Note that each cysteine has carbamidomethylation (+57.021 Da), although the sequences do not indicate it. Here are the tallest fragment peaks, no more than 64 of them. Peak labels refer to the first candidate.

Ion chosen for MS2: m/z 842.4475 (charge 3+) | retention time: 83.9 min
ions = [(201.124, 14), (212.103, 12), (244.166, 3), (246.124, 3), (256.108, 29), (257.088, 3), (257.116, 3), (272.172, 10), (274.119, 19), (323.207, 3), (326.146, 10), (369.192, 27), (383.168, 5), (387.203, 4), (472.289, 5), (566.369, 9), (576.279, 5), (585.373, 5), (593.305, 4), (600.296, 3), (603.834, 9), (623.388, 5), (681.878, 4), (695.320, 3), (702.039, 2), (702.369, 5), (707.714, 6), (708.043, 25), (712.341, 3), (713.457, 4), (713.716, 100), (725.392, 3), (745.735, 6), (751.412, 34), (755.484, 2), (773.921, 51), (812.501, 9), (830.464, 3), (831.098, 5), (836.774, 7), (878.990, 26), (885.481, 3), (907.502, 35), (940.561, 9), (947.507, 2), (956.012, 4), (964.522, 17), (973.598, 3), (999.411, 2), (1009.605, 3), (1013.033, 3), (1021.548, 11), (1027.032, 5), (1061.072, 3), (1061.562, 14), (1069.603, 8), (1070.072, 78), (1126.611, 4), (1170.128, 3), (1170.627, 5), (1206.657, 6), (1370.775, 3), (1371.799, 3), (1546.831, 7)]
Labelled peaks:
  201.124 internal-SL
  212.103 internal-PN
  246.124 a2
  256.108 b2-H2O
  272.172 y2
  274.119 b2
  326.146 internal-PNN
  369.192 b3-H2O
  383.168 internal-PNNG
  387.203 b3
  472.289 y4
  585.373 y5
  593.305 internal-PNNGPL
  603.834 y11++
  681.878 y13++
  695.320 b6-NH3
  712.341 b6
  713.716 y21+++
  725.392 y14++
  751.412 y22+++
  755.484 y7
  773.921 y15++
  812.501 y8
  830.464 y16++
  836.774 precursor-NH3+++
  878.990 y17++
  907.502 y18++
  940.561 y9
  956.012 y19-NH3++
  964.522 y19++
  1013.033 y20-NH3++
  1021.548 y20++
  1061.072 y21-H2O++
  1061.562 y21-NH3++
  1069.603 y10
  1070.072 y21++
  1126.611 y22++
  1170.128 y23++
  1170.627 y23++ isotope
  1206.657 y11
  1546.831 y15
Possible identities:
1. WSLPNNGPLPSGVHEQGGILSIPR (99%)
PTMs: none; Monoisotopic mass: 2524.3187 Da; Error: +0.8 ppm; Bond coverage: 19 of 23; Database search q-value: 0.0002; Protein match: Basement membrane-specific heparan sulfate proteoglycan core protein (WBGene00099475, A0A8R1YA67); Organism: Pristionchus pacificus; Order not shown by the fragments: G12-V13, G18-I19, S21-I22, P23-R24

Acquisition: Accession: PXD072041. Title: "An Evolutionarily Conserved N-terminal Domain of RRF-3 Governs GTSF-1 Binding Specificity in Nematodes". The study covers Caenorhabditis briggsae and Pristionchus pacificus. Sample conditions: material: whole animals (gravid adults); genotype: wild type; treatment: IgG control (rabbit IgG); time: adult; extract: immunoprecipitation. Protease for the digest: trypsin. Instrument = Q Exactive Plus; fragmentation = HCD.